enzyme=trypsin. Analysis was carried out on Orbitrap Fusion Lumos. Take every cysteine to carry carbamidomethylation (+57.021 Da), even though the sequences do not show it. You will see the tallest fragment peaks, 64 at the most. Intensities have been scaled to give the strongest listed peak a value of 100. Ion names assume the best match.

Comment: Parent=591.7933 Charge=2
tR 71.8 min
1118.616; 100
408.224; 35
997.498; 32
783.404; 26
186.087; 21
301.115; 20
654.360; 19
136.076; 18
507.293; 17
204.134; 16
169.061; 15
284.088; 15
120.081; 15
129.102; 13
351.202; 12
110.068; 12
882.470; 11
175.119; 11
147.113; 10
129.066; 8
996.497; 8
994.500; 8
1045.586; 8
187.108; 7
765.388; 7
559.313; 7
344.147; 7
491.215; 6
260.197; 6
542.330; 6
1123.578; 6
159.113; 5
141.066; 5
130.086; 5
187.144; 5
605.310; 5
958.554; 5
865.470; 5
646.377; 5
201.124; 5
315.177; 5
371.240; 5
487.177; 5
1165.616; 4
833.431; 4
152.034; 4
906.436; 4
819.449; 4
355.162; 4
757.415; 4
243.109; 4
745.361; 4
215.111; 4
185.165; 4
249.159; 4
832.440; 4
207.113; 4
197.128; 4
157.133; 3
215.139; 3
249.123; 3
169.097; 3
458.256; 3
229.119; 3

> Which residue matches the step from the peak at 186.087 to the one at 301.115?
Gap: 115.028 | Match: aspartate (D) | Residue mass: 115.027

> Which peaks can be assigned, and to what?
147.113 (y1 +K), 204.134 (y2 +G), 351.202 (y3 +F), 408.224 (y4 +G), 507.293 (y5 +V), 654.360 (y6 +F), 783.404 (y7 +E), 882.470 (y8 +V), 997.498 (y9 +D), 186.087 (b2 +GQ), 301.115 (b3 +D), 129.102 (y1-H2O), 130.086 (y1-NH3), 187.108 (y2-NH3), 765.388 (y7-H2O), 169.061 (b2-NH3), 284.088 (b3-NH3), 201.124 (internal VE-CO), 229.119 (internal VE), 344.147 (internal DVE), 491.215 (internal DVEF), 120.081 (imm(F))

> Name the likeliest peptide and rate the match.
GQDVEFVGFGK [0.99]

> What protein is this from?
Elongation factor Tu (g.24244, A0A1B6F459, Cuerna arida), residues 297 to 307.

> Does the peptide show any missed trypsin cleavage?
None were missed.

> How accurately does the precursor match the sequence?
The m/z calculates to 591.7931, so the error is +0.3 ppm.

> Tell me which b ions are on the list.
b2 and b3.